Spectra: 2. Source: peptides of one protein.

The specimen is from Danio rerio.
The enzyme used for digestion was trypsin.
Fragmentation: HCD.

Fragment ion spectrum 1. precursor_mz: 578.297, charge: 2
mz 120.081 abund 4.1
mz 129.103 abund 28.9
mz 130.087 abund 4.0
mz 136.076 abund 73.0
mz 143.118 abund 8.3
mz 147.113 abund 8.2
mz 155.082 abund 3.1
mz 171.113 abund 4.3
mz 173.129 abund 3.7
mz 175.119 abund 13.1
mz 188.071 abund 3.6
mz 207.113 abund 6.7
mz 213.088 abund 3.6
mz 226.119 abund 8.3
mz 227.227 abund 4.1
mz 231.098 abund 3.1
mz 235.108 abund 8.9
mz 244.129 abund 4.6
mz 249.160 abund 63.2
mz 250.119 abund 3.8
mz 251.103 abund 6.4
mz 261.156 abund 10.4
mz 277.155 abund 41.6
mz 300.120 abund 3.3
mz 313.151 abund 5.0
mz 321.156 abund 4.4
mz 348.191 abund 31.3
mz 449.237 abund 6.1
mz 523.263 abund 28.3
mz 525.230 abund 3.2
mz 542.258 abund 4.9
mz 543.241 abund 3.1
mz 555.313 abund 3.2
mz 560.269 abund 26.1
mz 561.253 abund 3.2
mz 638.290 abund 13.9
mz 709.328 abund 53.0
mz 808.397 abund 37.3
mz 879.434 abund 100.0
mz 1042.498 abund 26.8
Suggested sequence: IYAVADNAYR, probability 0.99
Ion assignments: 175.119 y1 +R | 523.263 y4 +NAY | 638.290 y5 +D | 709.328 y6 +A | 808.397 y7 +V | 879.434 y8 +A | 1042.498 y9 +Y | 277.155 b2 +IY | 348.191 b3 +A | 321.156 y2-NH3 | 249.160 a2 | 143.118 int. AV-CO | 171.113 int. AV | 207.113 int. YA-CO | 235.108 int. YA | 136.076 Y immonium

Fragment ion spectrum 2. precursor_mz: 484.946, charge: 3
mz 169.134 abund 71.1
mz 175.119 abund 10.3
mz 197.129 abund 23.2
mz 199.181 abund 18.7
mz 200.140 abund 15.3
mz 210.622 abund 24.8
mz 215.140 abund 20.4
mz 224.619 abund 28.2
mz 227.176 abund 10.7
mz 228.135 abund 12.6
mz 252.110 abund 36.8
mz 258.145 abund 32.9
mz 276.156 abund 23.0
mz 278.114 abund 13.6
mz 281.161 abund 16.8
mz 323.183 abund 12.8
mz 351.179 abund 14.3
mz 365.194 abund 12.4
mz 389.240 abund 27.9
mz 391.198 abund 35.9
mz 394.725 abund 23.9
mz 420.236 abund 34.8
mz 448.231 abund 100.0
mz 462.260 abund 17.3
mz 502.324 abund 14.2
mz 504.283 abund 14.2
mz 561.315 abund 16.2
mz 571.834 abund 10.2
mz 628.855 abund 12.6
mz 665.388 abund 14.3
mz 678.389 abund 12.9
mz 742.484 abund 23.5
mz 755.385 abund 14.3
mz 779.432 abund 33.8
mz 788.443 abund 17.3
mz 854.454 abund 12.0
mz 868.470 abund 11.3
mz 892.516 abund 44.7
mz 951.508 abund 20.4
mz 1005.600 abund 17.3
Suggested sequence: PVGGHILNYLLEK, probability 0.99
Ion assignments: 276.156 y2 +EK | 389.240 y3 +L | 502.324 y4 +L | 665.388 y5 +Y | 779.432 y6 +N | 892.516 y7 +L | 1005.600 y8 +I | 571.834 y9++ +H | 628.855 y11++ +GG | 678.389 y12++ +V | 197.129 b2 +PV | 448.231 b5 +GGH | 224.619 b5++ | 561.315 b6 +I | 281.161 b6++ | 788.443 b8 +LN | 394.725 b8++ | 951.508 b9 +Y | 258.145 y2-H2O | 169.134 a2 | 420.236 a5 | 199.181 int. IL-CO | 200.140 int. LN-CO | 227.176 int. IL | 228.135 int. LN | 252.110 int. GGH | 278.114 int. NY | 351.179 int. VGGH | 365.194 int. GGHI | 391.198 int. LNY | 504.283 int. ILNY

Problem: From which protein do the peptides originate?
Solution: Unconventional myosin-Ic (myo1cb, A0A286Y9H2).

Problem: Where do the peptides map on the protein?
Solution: IYAVADNAYR (123-132), PVGGHILNYLLEK (219-231).

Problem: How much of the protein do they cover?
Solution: 23 out of 1069 residues (2%).